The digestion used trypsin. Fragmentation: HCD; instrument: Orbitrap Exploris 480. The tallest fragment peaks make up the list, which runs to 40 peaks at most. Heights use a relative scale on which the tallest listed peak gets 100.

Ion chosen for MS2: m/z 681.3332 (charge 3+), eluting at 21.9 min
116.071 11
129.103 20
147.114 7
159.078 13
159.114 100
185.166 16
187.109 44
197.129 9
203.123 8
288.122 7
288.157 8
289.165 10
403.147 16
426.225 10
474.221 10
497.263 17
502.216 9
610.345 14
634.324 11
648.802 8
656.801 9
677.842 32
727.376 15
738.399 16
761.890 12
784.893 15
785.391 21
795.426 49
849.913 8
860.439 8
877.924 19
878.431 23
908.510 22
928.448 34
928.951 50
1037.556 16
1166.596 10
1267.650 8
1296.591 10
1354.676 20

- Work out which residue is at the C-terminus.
  Arginine (R)

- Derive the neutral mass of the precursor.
  Neutral mass = 3 × (m/z − 1.00728) = 2040.978 Da.

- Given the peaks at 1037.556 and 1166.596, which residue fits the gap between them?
  The step is 129.040; glutamate (E) has residue mass 129.043 and matches it.

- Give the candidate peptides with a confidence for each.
  SVTGEDVSTEELGGALAHNR (99%)

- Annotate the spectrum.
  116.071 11 none
129.103 20 none
147.114 7 none
159.078 13 int. TG
159.114 100 a2
185.166 16 none
187.109 44 b2
197.129 9 none
203.123 8 none
288.122 7 int. TGE
288.157 8 b3
289.165 10 y2
403.147 16 int. TGED
426.225 10 y3
474.221 10 b5
497.263 17 y4
502.216 9 none
610.345 14 y5
634.324 11 y12(2+)
648.802 8 none
656.801 9 none
677.842 32 y13(2+)
727.376 15 y14(2+)
738.399 16 y7
761.890 12 none
784.893 15 y15(2+)
785.391 21 y15(2+) iso1
795.426 49 y8
849.913 8 none
860.439 8 none
877.924 19 y17(2+)
878.431 23 y17(2+) iso1
908.510 22 y9
928.448 34 y18(2+)
928.951 50 y18(2+) iso1
1037.556 16 y10
1166.596 10 y11
1267.650 8 y12
1296.591 10 none
1354.676 20 y13

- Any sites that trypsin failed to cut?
  Zero missed sites.

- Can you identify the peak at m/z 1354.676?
  m/z 1354.676 corresponds to y13, i.e. the last 13 residues (STEELGGALAHNR), charge 1+.

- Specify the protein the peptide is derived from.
  Acetyl-CoA carboxylase (DEACI_2480, A0A8S0WZ59), residues 202 to 221.